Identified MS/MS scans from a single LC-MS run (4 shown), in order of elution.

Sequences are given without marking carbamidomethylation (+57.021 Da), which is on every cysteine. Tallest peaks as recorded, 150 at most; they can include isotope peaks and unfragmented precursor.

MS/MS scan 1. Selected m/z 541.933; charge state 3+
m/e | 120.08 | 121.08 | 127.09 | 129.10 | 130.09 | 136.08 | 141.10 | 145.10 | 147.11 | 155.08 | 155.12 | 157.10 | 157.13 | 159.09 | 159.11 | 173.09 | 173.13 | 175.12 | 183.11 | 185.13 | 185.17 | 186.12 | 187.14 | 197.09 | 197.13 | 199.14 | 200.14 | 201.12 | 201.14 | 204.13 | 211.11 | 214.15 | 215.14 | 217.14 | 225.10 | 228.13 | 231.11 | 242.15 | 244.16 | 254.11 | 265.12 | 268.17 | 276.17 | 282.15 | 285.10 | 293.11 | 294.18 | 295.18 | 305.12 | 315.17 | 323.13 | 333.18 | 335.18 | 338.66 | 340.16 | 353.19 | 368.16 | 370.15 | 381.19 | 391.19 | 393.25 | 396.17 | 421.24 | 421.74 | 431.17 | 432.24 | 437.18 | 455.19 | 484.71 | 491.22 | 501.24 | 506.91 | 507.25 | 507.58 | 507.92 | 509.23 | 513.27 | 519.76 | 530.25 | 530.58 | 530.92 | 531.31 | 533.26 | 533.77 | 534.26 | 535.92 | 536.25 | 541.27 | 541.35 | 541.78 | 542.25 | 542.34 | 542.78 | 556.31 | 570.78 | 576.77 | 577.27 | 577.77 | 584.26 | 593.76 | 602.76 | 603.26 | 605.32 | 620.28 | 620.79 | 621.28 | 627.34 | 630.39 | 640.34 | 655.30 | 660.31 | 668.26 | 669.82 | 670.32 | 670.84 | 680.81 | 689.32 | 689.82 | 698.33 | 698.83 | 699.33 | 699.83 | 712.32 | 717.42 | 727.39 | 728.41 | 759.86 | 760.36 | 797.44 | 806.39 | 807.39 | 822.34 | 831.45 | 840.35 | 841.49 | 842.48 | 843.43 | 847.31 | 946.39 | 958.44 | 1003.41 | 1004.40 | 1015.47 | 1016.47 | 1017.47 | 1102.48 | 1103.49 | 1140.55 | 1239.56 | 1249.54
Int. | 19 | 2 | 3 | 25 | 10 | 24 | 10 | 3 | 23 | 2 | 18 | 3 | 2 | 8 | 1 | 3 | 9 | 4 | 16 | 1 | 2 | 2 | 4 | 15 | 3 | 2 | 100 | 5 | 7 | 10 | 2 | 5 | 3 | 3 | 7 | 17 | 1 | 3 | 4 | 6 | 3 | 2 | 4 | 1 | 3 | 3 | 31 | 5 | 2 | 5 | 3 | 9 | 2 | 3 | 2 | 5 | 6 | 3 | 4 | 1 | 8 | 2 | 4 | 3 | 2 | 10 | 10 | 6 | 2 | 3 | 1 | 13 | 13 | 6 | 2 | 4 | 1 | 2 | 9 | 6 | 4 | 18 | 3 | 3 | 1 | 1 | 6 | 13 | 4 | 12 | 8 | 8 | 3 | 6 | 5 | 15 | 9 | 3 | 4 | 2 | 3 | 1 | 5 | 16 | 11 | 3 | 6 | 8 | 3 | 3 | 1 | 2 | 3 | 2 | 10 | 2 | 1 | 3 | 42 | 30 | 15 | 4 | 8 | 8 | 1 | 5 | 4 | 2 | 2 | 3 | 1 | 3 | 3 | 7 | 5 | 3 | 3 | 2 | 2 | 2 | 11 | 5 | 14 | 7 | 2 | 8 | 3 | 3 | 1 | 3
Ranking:
* NIGVSHGDDTAYVFK isolated at M+1 (99%)
Interpreted peaks:
a2 200.14
y13++ 698.33
y2 294.18
y13++ isotope 698.83
y1-H2O 129.10
imm Y 136.08
y1 147.11
imm F 120.08
b2 228.13
y11++ 620.28
y13++ 2nd isotope 699.33
y10++ 576.77
y9 1015.47
y11++ isotope 620.79
y1-NH3 130.09
y10++ isotope 577.27
y3 393.25
y9 isotope 1016.47
internal-SH 225.10
a2 isotope 201.14
y4 556.31
y2 isotope 295.18
y13++ 3rd isotope 699.83
y12++ 669.82
y3++ 197.13
internal-TA-CO 145.10
y13-NH3++ 689.82
y10++ 2nd isotope 577.77
internal-GV 157.10
y7 843.43
internal-TA 173.09
y11++ 2nd isotope 621.28
y12++ isotope 670.32
y9 2nd isotope 1017.47
b2-NH3 211.11
internal-TA-H2O 155.08
imm F isotope 121.08
precursor-NH3+++ 535.92
y13-H2O++ 689.32
y11 1239.56

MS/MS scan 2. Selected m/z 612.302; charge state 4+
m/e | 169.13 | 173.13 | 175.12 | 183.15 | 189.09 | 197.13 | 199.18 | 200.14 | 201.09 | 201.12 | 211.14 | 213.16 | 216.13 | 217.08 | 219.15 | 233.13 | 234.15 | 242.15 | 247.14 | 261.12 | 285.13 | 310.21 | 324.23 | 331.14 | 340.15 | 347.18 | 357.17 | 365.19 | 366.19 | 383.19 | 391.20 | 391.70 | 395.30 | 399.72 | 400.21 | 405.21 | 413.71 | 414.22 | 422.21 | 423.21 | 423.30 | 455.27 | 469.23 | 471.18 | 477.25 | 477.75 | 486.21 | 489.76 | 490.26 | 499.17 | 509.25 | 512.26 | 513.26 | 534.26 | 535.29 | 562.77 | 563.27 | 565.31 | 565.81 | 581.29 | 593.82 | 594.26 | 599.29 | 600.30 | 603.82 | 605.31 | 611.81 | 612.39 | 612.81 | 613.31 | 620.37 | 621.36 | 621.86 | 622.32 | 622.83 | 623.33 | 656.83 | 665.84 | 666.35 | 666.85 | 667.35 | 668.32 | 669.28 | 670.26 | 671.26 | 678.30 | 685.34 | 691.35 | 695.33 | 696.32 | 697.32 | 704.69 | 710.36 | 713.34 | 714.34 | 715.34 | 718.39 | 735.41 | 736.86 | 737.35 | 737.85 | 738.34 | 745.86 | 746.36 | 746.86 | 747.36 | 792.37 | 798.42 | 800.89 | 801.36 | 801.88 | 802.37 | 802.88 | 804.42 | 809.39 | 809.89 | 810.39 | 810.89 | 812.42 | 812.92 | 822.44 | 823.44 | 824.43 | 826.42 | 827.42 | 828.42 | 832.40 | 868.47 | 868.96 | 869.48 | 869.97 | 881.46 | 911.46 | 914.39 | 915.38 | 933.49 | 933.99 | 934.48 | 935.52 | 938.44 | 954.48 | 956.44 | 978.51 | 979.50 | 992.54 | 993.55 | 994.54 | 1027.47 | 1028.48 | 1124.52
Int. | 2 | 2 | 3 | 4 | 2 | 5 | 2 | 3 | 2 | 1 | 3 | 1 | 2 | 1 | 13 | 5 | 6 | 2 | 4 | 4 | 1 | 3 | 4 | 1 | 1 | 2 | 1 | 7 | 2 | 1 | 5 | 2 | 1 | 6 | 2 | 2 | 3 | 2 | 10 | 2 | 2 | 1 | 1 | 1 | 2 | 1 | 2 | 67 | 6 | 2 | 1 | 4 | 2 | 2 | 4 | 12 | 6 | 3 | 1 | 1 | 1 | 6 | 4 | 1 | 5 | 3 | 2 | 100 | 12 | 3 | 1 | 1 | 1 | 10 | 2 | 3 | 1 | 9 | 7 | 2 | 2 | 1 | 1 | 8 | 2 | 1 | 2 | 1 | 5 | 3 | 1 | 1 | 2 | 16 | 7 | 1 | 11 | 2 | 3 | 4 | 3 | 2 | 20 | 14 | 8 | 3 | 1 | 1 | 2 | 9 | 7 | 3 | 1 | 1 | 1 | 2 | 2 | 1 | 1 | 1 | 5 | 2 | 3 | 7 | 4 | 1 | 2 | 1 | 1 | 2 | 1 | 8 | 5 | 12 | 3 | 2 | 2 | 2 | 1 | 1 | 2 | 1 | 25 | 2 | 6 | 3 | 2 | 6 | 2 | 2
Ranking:
* NLHFSNLQCSGGHGLSLSIGMSK isolated at M+2 (99%)
Interpreted peaks:
y15++ 745.86
b6 713.34
y15++ isotope 746.36
y4 422.21
y6 622.32
y14++ 665.84
y15++ 2nd isotope 746.86
b7 826.42
b3 365.19
y14++ isotope 666.35
b6 isotope 714.34
y2 234.15
y10 992.54
b6-H2O 695.33
y8 822.44
b5 599.29
y15-NH3++ 737.35
b7 isotope 827.42
y5 535.29
b4 512.26
b7++ 413.71
y15-H2O++ 736.86
y15-NH3++ isotope 737.85
y15++ 3rd isotope 747.36
y6 isotope 623.33
y10 isotope 993.55
y11++ 565.31
a2 200.14
y14++ 2nd isotope 666.85
y4 isotope 423.21
y7 735.41
y16++ isotope 810.39
b7-NH3++ 405.21
b7++ isotope 414.22
y8 isotope 823.44
b3-H2O 347.18
b8 954.48
y16-H2O++ 800.89
internal-HFSN 486.21
y14++ 3rd isotope 667.35
y16++ 809.89
a6 685.34
b3 isotope 366.19
b4 isotope 513.26
y2-H2O 216.13
y14-H2O++ 656.83
y9 935.52
y12++ 593.82
b6 2nd isotope 715.34
b6++ 357.17
b5-H2O 581.29
b5 isotope 600.30
b7-NH3 809.39
y11++ isotope 565.81
b8++ 477.75
b8-NH3++ 469.23
b7 2nd isotope 828.42

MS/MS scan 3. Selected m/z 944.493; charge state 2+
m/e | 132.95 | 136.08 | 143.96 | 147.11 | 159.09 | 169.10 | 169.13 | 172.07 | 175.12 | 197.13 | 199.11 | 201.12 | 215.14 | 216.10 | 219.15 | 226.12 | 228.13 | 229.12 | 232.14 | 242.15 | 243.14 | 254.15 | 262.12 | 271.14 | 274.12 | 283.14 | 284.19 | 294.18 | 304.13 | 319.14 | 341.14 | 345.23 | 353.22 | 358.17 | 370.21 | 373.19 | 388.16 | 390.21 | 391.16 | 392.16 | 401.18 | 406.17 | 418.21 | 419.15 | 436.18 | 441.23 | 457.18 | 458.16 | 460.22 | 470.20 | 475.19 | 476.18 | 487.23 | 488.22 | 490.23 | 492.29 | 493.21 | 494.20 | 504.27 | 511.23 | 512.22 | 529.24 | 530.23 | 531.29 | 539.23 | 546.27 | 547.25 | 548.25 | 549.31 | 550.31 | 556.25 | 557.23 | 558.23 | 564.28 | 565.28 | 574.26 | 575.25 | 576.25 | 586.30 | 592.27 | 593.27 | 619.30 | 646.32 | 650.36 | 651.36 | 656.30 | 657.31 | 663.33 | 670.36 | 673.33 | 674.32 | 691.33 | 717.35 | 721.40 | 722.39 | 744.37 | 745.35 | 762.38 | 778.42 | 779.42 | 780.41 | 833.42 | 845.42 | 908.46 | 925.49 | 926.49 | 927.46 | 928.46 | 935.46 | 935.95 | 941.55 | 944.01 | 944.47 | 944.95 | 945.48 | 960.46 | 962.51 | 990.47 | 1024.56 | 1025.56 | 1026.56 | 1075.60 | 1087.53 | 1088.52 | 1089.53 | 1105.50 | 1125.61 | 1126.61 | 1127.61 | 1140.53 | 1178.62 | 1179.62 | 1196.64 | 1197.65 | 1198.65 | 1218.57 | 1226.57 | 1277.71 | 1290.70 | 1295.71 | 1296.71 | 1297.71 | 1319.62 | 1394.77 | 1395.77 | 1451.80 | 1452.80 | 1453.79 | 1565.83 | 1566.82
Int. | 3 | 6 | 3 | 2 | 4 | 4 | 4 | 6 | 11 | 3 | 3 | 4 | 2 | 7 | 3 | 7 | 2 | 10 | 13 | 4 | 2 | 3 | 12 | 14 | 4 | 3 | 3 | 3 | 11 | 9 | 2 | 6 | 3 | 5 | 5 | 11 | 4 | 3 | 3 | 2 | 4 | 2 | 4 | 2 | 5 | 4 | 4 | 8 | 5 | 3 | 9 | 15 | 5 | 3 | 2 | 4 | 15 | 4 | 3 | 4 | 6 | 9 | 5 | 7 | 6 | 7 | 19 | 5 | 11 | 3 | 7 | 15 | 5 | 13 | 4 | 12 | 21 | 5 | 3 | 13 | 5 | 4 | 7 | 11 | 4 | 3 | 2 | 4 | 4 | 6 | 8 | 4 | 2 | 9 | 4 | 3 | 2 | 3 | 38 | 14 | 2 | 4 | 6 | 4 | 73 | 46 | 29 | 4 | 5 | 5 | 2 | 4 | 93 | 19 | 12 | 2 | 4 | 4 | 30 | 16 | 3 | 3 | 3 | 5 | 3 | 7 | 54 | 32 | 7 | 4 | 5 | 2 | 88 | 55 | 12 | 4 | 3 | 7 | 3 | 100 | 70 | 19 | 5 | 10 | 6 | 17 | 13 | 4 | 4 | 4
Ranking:
* SSFNGVVATVFGATGFIGR isolated at M+1 (99%)
Interpreted peaks:
y13 1295.71
y12 1196.64
y9 925.49
y13 isotope 1296.71
y12 isotope 1197.65
y11 1125.61
y9 isotope 926.49
y8 778.42
y11 isotope 1126.61
y10 1024.56
b6-NH3 575.25
y13 2nd isotope 1297.71
y15 1451.80
y10 isotope 1025.56
b5 493.21
b5-NH3 476.18
y8 isotope 779.42
internal-NGV 271.14
b6 592.27
y15 isotope 1452.80
a6 564.28
y2 232.14
y12 2nd isotope 1198.65
b6-H2O 574.26
internal-FN 262.12
y5 549.31
y6 650.36
y1 175.12
b3-H2O 304.13
y14 1394.77
b5-H2O 475.19
y7 721.40
internal-FNG 319.14
b7-NH3 674.32
y11 2nd isotope 1127.61
y13-H2O 1277.71
b7-H2O 673.33
y14 isotope 1395.77
y3 345.23
internal-NG 172.07
b9-H2O 845.42
b6-NH3 isotope 576.25
b4 436.18
b6 isotope 593.27
internal-FNGV 418.21
y9-NH3 908.46
a6 isotope 565.28
y4 492.29
internal-TV 201.12
y16 1565.83
y5 isotope 550.31
b8-H2O 744.37
y10-NH3++ 504.27
b8 762.38
b4-NH3 419.15
b8-NH3 745.35

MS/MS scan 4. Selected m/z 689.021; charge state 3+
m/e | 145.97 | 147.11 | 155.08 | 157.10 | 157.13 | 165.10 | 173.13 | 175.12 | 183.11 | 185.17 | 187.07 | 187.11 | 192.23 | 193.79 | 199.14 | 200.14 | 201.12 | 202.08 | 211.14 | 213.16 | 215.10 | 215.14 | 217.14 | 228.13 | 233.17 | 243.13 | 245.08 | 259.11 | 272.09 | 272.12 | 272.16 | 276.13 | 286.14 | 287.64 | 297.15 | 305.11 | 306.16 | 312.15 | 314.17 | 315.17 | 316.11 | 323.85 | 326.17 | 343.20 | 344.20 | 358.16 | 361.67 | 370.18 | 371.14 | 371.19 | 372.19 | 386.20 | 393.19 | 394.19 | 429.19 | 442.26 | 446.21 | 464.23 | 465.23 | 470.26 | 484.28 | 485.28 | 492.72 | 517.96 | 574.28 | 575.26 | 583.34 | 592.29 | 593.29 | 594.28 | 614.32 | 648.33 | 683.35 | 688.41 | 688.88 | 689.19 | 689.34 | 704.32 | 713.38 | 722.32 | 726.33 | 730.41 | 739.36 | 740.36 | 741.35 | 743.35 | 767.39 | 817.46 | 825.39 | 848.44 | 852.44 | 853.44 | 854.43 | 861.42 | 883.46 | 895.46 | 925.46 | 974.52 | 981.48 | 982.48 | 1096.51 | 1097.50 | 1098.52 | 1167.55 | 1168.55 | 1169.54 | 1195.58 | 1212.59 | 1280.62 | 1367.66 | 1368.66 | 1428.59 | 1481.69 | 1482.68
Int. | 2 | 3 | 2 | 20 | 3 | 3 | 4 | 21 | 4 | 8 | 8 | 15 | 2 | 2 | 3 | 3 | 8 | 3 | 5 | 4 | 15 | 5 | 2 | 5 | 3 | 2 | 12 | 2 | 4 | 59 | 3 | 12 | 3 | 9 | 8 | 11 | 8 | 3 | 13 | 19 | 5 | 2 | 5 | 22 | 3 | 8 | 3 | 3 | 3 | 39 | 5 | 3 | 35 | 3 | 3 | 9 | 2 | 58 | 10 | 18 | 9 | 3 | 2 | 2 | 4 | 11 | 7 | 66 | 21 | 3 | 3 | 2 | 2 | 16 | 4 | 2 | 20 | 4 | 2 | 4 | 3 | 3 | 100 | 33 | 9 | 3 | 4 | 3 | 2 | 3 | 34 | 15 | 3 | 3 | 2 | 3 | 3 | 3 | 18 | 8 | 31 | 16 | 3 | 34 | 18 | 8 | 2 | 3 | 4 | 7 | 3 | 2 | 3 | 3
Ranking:
* GVDVVLNSLADELFQASMR isolated at M+1 (99%)
Interpreted peaks:
y6 739.36
y5 592.29
b3 272.12
y4 464.23
b4 371.19
y3 393.19
y10 1167.55
y7 852.44
y6 isotope 740.36
y9 1096.51
a4 343.20
y5 isotope 593.29
y1 175.12
b2 157.10
internal-LNS 315.17
y10 isotope 1168.55
b5 470.26
y8 981.48
internal-VD-CO 187.11
y7 isotope 853.44
internal-VD 215.10
internal-VDV 314.17
internal-DE 245.08
internal-FQ 276.13
y5-NH3 575.26
y4 isotope 465.23
y5-H2O++ 287.64
a5 442.26
y13++ 741.35
internal-AD 187.07
y2 306.16
internal-SL 201.12
internal-LNS-H2O 297.15
internal-VL-CO 185.17
y8 isotope 982.48
internal-DEL 358.16
b6 583.34
y12 1367.66
b4 isotope 372.19
internal-EL-CO 215.14
internal-LN 228.13
internal-ADE 316.11
internal-SL-CO 173.13
y6-NH3 722.32
internal-VL 213.16
y11 1280.62
b8-NH3 767.39
y5-H2O 574.28
internal-SL-H2O 183.11
y3 isotope 394.19
a4 isotope 344.20
internal-VV 199.14
internal-LN-CO 200.14
y6-NH3++ 361.67
internal-NS 202.08
internal-NSLA 386.20
y12 isotope 1368.66
y13 1481.69
y6++ 370.18
b12-NH3 1195.58
internal-EL 243.13

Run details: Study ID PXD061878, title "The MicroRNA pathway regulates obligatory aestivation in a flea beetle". The biological material was derived from Psylliodes chrysocephalus. Whole bodies of four females pooled, urea/thiourea extraction, chloroform/methanol precipitation, trypsin digestion in RapiGest, C18 StageTip cleanup; nano-LC reversed phase on Q Exactive HF, data-dependent top-10 HCD, label-free quantification in MaxQuant. Experimental condition: material: whole body, adult females (pool of 4). Digestion of the proteins employed trypsin. How were the ions fragmented? By HCD.